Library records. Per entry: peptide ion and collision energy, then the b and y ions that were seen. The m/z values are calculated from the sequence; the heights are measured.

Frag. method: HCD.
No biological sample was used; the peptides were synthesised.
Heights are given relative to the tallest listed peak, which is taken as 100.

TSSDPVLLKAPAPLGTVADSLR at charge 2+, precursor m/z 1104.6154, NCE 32
175.119 9 y1
375.235 18 y3
391.146 8 b4
488.199 6 b5
587.267 13 b6
700.351 23 b7
813.435 19 b8
909.546 13 y18^2
1012.567 23 b10
1028.573 12 y10
1196.663 100 y12
1267.700 56 y13
1395.795 31 y14
1508.880 20 y15
1621.964 6 y16

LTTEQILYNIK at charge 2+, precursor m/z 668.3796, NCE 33
147.113 52 y1
215.139 56 b2
260.197 44 y2
316.187 3 b3
374.240 71 y3
445.229 9 b4
537.303 91 y4
573.288 19 b5
650.387 100 y5
686.372 11 b6
763.471 61 y6
799.456 2 b7
891.530 39 y7
1020.572 32 y8
1076.562 5 b9
1121.620 52 y9
1189.646 2 b10
1222.668 19 y10

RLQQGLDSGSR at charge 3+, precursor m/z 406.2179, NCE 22
175.119 2 y1
199.629 2 b3^2
203.606 3 y4^2
261.119 5 y5^2
262.151 2 y2
263.658 14 b4^2
270.192 7 b2
292.169 35 b5^2
317.661 2 y6^2
319.172 15 y3
348.711 2 b6^2
398.251 21 b3
406.204 75 y4
449.741 1 b8^2
521.231 100 y5
526.310 11 b4
583.331 73 b5
634.315 8 y6
691.337 11 y7
696.415 10 b6
811.442 3 b7

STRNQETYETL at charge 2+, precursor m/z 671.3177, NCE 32
132.102 29 y1
233.150 82 y2
345.188 7 b3
358.670 4 b6^2
362.192 3 y3
409.194 9 b7^2
459.231 8 b4
490.725 10 b8^2
555.247 4 b9^2
587.290 17 b5
716.332 56 b6
817.380 77 b7
980.443 71 b8
1109.486 100 b9
1153.548 5 y9
1210.533 11 b10

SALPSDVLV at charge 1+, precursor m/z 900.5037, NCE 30
159.076 6 b2
231.170 12 y2
272.160 20 b3
571.272 14 b6
629.350 100 y6
670.341 61 b7
742.435 16 y7
783.425 16 b8

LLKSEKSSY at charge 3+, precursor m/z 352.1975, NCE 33
182.081 54 y1
227.175 4 b2
269.113 15 y2
356.145 3 y3
414.709 44 y7^2
471.251 12 y8^2
484.240 49 y4
613.283 15 y5
700.315 100 y6
828.410 27 y7

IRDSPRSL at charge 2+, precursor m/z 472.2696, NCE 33
132.102 7 y1
219.134 8 y2
270.192 2 b2
363.206 10 b6^2
385.219 8 b3
406.722 5 b7^2
415.728 100 y7^2
559.320 13 y5
674.347 13 y6

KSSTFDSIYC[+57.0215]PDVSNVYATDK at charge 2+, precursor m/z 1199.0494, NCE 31
147.113 20 y1
216.134 4 b2
262.140 24 y2
303.166 6 b3
363.187 48 y3
404.214 6 b4
434.225 56 y4
551.282 14 b5
595.263 6 b10^2
597.288 90 y5
666.309 50 b6
696.356 16 y6
701.303 4 b12^2
750.837 2 b13^2
753.341 20 b7
810.399 16 y7
851.375 4 b15^2
866.425 46 b8
897.431 46 y8
900.909 12 b16^2
996.500 28 y9
1029.489 38 b9
1111.527 8 y10
1189.519 48 b10
1208.579 100 y11
1368.610 50 y12
1401.599 16 b12
1500.667 12 b13
1531.673 58 y13
1587.700 4 b14
1644.757 10 y14
1701.742 6 b15
1731.789 18 y15
1800.811 6 b16
1963.874 4 b17

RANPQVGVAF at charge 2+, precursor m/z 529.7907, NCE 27
166.086 57 y1
237.123 70 y2
284.154 10 b5^2
333.688 18 b6^2
336.192 2 y3
342.188 9 b3
362.198 64 b7^2
393.213 3 y4
411.733 24 b8^2
439.241 1 b4
447.251 18 b9^2
492.282 2 y5
567.300 25 b5
666.368 32 b6
717.393 2 y7
723.390 89 b7
822.458 100 b8
893.495 36 b9

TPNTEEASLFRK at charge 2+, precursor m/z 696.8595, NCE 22
147.113 8 y1
199.108 21 b2
303.214 10 y2
313.151 5 b3
414.198 17 b4
450.282 14 y3
543.241 21 b5
563.366 11 y4
597.809 100 y10^2
623.807 42 b11^2
646.336 89 y11^2
650.398 24 y5
672.284 19 b6
721.436 36 y6
743.321 8 b7
850.478 32 y7
943.437 5 b9
979.521 21 y8
1080.568 18 y9
1194.611 20 y10
1246.606 5 b11

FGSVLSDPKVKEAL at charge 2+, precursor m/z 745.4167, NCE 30
132.102 6 y1
203.139 9 y2
205.097 19 b2
292.129 42 b3
332.182 3 y3
391.198 20 b4
392.750 2 y7^2
460.277 21 y4
493.779 2 y9^2
504.282 12 b5
550.322 10 y10^2
559.345 7 y5
591.314 3 b6
599.856 10 y11^2
643.372 12 y12^2
644.351 16 b12^2
671.882 9 y13^2
679.869 23 b13^2
706.341 18 b7
784.493 100 y7
899.520 12 y8
931.488 4 b9
986.552 42 y9
1030.557 7 b10
1099.636 39 y10
1158.652 7 b11
1198.704 4 y11
1285.736 2 y12
1287.694 3 b12
1342.758 2 y13

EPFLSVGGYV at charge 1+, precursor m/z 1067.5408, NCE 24
281.150 1 y2
374.171 7 b3
395.193 7 y4
487.255 23 b4
494.261 26 y5
574.287 31 b5
581.293 44 y6
673.356 57 b6
694.377 31 y7
730.377 32 b7
787.398 38 b8
841.445 13 y8
938.498 5 y9
950.462 100 b9

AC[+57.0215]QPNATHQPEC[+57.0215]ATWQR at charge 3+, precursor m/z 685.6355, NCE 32
175.119 5 y1
232.075 32 b2
303.178 2 y2
360.134 8 b3
489.257 4 y3
524.237 6 y8^2
590.305 6 y4
656.796 8 y10^2
661.342 6 y5
707.320 6 y11^2
742.839 5 y12^2
799.860 7 y13^2
821.372 10 y6
848.386 100 y14^2
912.416 4 y15^2
950.415 3 y7
1047.468 55 y8
1175.526 12 y9
1312.585 6 y10